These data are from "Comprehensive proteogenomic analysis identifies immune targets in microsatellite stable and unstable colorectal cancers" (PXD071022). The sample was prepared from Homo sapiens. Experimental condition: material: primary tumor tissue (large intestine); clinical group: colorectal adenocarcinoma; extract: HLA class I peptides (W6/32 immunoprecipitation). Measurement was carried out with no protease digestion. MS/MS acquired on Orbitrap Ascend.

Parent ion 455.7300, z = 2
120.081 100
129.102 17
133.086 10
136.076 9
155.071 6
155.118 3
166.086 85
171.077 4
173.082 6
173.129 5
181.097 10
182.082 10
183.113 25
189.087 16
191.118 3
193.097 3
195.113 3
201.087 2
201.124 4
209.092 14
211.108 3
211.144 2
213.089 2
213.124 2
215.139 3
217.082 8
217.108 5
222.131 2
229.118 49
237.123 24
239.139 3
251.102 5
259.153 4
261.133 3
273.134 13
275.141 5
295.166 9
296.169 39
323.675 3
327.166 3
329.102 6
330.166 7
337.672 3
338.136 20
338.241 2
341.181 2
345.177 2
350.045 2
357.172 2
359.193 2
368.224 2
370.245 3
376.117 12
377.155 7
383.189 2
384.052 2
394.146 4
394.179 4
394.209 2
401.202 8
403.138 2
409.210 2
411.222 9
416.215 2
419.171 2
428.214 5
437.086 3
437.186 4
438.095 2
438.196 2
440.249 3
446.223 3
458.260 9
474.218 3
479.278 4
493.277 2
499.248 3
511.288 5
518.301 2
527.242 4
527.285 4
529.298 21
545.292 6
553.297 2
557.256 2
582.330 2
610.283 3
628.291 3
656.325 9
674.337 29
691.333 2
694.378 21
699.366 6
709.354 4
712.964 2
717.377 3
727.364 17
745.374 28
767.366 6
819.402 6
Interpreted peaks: 166.086 [y1], 237.123 [y2], 694.378 [y6], 217.082 [b2], 345.177 [b3], 446.223 [b4], 545.292 [b5], 674.337 [b6], 337.672 [b6^2], 745.374 [b7], 327.166 [b3-H2O], 428.214 [b4-H2O], 527.285 [b5-H2O], 656.325 [b6-H2O], 727.364 [b7-H2O], 189.087 [a2], 717.377 [a7], 173.129 [int(TV-CO)], 183.113 [int(TV-H2O)], 201.087 [int(EA)], 201.124 [int(TV)], 211.108 [int(VE-H2O)], 229.118 [int(VE)], 330.166 [int(TVE)], 341.181 [int(EKT-H2O)], 359.193 [int(EKT)], 401.202 [int(TVEA)], 458.260 [int(EKTV)], 120.081 [immonium F]
Hits:
  SEKTVEAF, 99%
PTMs: none
Elemental formula: C40H63N9O15
Precursor mass error: +1.2 ppm
Protein: Protein mono-ADP-ribosyltransferase PARP14 (PARP14, Q460N5)
Position in protein: 963-970
Taxon: Homo sapiens
Stretches of unproven order: S1-E2